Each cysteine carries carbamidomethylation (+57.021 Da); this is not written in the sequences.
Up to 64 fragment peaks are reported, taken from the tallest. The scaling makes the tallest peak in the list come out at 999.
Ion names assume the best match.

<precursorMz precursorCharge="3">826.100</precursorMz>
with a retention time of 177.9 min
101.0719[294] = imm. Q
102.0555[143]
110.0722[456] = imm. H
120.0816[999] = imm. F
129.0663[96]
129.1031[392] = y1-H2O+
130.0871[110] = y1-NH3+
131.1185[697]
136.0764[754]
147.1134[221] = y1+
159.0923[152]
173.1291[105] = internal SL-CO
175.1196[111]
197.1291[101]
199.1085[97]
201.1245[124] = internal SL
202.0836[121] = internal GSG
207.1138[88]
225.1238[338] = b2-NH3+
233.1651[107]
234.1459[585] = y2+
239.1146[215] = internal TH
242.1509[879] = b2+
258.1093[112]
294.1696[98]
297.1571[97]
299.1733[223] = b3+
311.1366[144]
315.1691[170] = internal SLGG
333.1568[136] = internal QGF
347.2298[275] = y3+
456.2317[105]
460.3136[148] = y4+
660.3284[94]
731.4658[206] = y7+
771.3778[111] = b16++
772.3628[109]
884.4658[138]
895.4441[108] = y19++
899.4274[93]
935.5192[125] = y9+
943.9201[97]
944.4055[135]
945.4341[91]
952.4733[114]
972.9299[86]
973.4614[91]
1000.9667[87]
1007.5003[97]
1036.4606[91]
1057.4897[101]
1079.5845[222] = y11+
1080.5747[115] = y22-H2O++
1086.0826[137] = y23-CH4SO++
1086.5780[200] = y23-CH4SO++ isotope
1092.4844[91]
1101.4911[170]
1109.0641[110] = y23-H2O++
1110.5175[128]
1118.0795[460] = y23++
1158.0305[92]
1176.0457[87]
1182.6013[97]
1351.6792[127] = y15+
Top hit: LQGFQLTHSLGGGTGSGM(ox)GTLLLSK, probability 45%; or LQGFQLTHSLGGGTGSGM(ox)GTLLISK, probability 45%
The I/L forms fit the peaks equally well.
Neutral mass: 2475.278 Da

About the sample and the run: Material from Homo sapiens was analysed. Conditions of this sample: material: cells; extract: HLA class I bound peptides (immunoprecipitation); fraction: SCX fraction 3. Peptides were fragmented with HCD.